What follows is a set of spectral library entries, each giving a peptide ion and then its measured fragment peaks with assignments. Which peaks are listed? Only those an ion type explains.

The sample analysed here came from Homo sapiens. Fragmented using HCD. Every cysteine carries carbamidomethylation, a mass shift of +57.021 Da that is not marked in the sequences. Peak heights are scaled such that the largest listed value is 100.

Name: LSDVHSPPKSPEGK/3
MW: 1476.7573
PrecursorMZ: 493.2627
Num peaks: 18
110.072 23 H immonium
129.103 25 y1-H2O
147.114 9 y1
173.129 15 a2
201.125 16 b2
204.136 25 y2
225.100 15 internal HS
430.233 21 y4
439.198 18 internal SDVH
517.262 17 y5
523.277 16 y10-H2O++
532.278 15 y10++
639.330 48 y12++
673.841 24 y13-H2O++
682.849 100 y13++
742.408 20 y7
839.466 94 y8
926.499 51 y9
Reliability: 0.99